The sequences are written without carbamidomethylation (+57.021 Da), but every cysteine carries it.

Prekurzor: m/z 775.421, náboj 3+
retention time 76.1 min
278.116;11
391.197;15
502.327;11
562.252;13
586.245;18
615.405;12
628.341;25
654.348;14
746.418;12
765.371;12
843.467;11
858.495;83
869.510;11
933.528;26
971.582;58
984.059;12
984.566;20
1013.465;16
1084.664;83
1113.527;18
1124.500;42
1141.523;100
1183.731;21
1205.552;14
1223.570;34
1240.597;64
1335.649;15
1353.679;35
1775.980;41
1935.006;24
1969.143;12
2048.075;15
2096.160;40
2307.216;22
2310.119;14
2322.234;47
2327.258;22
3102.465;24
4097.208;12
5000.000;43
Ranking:
  NNEDLKGQNQVLINELELLK (secure, 99%)
Chemical formula: C100H170N28O35
Calculated monoisotopic mass: 2323.2383 Da
Cleavages seen: 10 of 19
Annotation:
m/z 1141.52: b10
m/z 858.50: y7
m/z 1084.66: y9
m/z 1240.60: b11
m/z 971.58: y8
m/z 1124.50: b10-NH3
m/z 2096.16: y18
m/z 1353.68: b12
m/z 1223.57: b11-NH3
m/z 1183.73: y10
m/z 984.57: y17^2+ M+1
m/z 1113.53: a10
m/z 586.25: b5
m/z 1013.47: b9
m/z 984.06: y17^2+
m/z 615.41: y5
m/z 502.33: y4

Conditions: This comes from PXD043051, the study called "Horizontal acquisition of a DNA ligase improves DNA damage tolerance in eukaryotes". In terms of species, the sample is from Adineta vaga. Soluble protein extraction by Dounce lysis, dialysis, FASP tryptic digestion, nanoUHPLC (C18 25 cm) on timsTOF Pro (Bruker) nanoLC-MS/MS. Sample details: material: whole animal soluble protein extract. Enzyme used for proteolysis: trypsin. Data were collected on timsTOF Pro.